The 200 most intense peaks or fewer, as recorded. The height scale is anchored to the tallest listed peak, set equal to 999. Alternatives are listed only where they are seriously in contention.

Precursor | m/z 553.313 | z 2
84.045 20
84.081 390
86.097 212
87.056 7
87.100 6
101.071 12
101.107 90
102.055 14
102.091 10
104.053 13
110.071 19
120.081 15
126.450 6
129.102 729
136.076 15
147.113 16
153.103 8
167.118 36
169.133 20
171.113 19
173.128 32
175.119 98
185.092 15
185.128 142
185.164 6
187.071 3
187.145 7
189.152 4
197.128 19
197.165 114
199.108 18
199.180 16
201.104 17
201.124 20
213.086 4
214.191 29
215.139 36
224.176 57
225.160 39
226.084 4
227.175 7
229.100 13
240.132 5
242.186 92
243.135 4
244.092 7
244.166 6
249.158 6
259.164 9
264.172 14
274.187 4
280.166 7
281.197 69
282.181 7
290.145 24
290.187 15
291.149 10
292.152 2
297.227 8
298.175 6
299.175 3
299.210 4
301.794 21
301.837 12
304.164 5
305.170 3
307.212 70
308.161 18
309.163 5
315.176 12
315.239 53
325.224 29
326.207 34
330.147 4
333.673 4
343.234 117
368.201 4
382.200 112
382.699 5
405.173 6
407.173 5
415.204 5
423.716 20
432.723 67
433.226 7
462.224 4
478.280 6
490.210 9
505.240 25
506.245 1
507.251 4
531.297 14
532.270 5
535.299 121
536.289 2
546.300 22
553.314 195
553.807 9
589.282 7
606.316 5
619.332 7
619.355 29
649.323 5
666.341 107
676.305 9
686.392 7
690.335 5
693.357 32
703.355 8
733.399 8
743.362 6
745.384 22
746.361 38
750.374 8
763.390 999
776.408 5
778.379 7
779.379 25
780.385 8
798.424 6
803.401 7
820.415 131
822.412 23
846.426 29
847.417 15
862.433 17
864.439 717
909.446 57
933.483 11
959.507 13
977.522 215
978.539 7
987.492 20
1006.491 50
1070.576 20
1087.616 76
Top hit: KITPMGGFVR - 99%
PTMs: none
Molecular formula: C50H84N14O12S
Calculated monoisotopic mass: 1104.6114 Da
Backbone bonds with an ion: 8 of 9
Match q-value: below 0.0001
Precursor neutral mass: 1104.611 Da
Order taken from the database: G7-F8
Fragment annotation:
mz,ion
175.119,y1
274.187,y2
478.280,y4
535.299,y5
666.341,y6
333.673,y6^2+
763.390,y7
382.200,y7^2+
864.439,y8
432.723,y8^2+
977.522,y9
242.186,b2
343.234,b3
746.361,y7-NH3
846.426,y8-H2O
847.417,y8-NH3
423.716,y8-H2O^2+
959.507,y9-H2O
224.176,b2-H2O
225.160,b2-NH3
325.224,b3-H2O
326.207,b3-NH3
101.107,a1
214.191,a2
315.239,a3
553.314,parent^2+
171.113,TP-CO internal
187.145,IT-CO internal
197.128,IT-H2O internal
199.108,TP internal
201.104,PM-CO internal
215.139,IT internal
229.100,PM internal
304.164,GFV internal
330.147,TPM internal
490.210,PMGGF internal
589.282,PMGGFV internal
84.081,Imm-K-NH3
86.097,Imm-L/I
104.053,Imm-M
120.081,Imm-F
87.100,Imm-L/I isotope
382.699,y7^2+ isotope
433.226,y8^2+ isotope

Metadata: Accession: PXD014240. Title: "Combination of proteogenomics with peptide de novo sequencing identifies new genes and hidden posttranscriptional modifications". Sample organism: Sordaria macrospora. Recorded for this sample: strain: R19027 (wild type); genotype: wild type; genome: PRJNA391581; material: mycelium; time: 7 days; medium: BMM liquid medium; method: trypsin digestion, pH 8. Protease for the digest: trypsin.